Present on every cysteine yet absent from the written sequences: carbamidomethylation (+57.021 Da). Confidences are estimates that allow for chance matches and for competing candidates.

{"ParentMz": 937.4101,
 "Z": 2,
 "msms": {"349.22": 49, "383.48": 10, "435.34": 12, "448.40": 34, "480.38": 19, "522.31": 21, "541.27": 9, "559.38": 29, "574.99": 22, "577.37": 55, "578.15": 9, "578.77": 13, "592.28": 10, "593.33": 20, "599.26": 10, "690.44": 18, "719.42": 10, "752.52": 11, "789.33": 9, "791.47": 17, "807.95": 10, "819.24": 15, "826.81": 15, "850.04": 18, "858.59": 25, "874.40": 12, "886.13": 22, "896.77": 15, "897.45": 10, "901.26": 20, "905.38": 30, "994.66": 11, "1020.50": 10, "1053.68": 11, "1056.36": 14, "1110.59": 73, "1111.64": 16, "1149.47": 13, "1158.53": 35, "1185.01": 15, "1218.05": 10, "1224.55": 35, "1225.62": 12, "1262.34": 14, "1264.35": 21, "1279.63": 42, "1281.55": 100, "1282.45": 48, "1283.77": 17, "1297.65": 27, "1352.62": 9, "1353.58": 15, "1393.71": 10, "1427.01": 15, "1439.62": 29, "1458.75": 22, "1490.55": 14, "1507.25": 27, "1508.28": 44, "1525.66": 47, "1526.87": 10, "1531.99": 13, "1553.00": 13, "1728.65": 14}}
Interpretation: SAFESAGNGDM[Oxidation]TIEVSDK (99%)
Modified residues: oxidation on M11 | Calculated monoisotopic mass: 1872.8047 Da | Precursor error: +0.5 ppm | Share of listed intensity explained: 53% | Backbone bonds with an ion: 12 of 17 | Measured neutral mass: 1872.806 Da | Order not fixed by the main ion series: S1-A2, F3-E4, D10-M11, S16-K18
Labelled peaks: 349.22 y3, 448.40 y4, 577.37 y5, 690.44 y6, 791.47 y7, 1053.68 y9, 1110.59 y10, 1224.55 y11, 1281.55 y12, 1352.62 y13, 1439.62 y14, 858.59 y16^2+, 435.34 b4, 522.31 b5, 593.33 b6, 1297.65 b13, 1525.66 b15, 559.38 y5-H2O, 1279.63 b13-H2O, 1111.64 y10 isotope, 1225.62 y11 isotope, 1282.45 y12 isotope

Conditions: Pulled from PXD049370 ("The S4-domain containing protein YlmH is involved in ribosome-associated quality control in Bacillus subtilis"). Sample organism: Bacillus subtilis subsp. subtilis str. 168. Sample details: strain: 168; material: cells; medium: LB; extract: anti-FLAG affinity pull-down, in-gel tryptic digest. Proteins were digested with trypsin. Acquisition instrument: Q Exactive Plus. The fragment scans are low resolution (about ±0.5 m/z).